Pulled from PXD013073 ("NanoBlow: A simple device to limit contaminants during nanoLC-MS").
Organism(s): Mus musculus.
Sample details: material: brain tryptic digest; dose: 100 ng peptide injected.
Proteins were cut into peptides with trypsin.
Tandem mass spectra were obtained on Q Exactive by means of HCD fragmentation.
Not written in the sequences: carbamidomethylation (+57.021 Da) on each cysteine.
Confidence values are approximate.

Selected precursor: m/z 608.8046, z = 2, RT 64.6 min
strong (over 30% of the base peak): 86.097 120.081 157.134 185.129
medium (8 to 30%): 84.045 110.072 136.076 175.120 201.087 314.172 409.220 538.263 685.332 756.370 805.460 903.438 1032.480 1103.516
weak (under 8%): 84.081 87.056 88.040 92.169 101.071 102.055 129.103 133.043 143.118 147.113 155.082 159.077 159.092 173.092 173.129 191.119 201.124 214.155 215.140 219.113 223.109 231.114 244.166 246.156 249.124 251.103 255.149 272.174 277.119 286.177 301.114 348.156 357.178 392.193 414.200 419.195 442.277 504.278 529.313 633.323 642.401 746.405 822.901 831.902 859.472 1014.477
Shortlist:
* IAEFAFEYAR	almost certain, 99%
Mods: none
Elemental formula: C58H81N13O16
Calculated monoisotopic mass: 1215.5924 Da
Mass error: +1.8 ppm
Share of listed intensity explained: 76%
Bond coverage: 9 of 9
Protein match: Isocitrate dehydrogenase [NAD] subunit alpha, mitochondrial (Idh3a, Q9D6R2)
Protein positions: 179-188
Precursor neutral mass: 1215.595 Da
Order not shown by the fragments: none
Assignments: 84.045 imm. E-H2O, 86.097 imm. L/I, 102.055 imm. E, 120.081 imm. F, 136.076 imm. Y, 157.134 a2, 173.092 internal AE-CO, 175.120 y1, 185.129 b2, 191.119 internal FA-CO, 201.087 internal AE, 219.113 internal FA, 246.156 y2, 249.124 internal EF-CO, 277.119 internal EF, 286.177 a3, 314.172 b3, 348.156 internal AEF, 392.193 y3-NH3, 409.220 y3, 419.195 internal AEFA, 538.263 y4, 685.332 y5, 756.370 y6, 903.438 y7, 1014.477 y8-H2O, 1032.480 y8, 1103.516 y9